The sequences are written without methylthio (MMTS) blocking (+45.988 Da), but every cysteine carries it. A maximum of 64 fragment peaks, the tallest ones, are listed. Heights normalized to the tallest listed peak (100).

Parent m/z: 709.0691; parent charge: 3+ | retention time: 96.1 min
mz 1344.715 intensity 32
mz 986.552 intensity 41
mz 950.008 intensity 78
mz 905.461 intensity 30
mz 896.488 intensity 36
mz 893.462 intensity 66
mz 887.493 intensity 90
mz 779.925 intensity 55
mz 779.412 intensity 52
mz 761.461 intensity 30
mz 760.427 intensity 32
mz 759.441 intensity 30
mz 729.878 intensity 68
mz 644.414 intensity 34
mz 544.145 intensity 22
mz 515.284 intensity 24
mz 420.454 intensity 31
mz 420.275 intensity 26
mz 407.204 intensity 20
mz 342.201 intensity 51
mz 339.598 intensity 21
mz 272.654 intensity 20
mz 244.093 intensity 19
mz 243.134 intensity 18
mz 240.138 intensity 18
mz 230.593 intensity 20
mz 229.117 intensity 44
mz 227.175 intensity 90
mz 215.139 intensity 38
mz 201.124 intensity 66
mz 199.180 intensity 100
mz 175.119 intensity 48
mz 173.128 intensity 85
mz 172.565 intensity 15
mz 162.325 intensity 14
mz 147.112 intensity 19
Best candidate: ILIDLVNDDKVQDTLAALR
Probability: 99%
Theoretical neutral mass: 2124.1790 Da
Precursor error: +3.0 ppm
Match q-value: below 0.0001
Source protein: Uncharacterized protein LOC103508016 (LOC103508016, A0A1S3CZ45)
Location: 69-87
Precursor neutral mass: 2124.185 Da
Peak assignments: 175.119 = y1, 199.180 = a2, 201.124 = internal ID-CO, 215.139 = internal TL, 227.175 = b2, 229.117 = internal ID, 244.093 = internal QD, 342.201 = internal LID, 644.414 = y6, 729.878 = y13++, 759.441 = y7, 779.412 = y14++, 887.493 = y8, 893.462 = y16++, 950.008 = y17++, 986.552 = y9, 1344.715 = y12

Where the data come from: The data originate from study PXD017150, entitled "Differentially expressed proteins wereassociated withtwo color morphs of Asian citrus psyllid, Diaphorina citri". Taxon: Diaphorina citri. Digest: trypsin. Spectra from Q Exactive.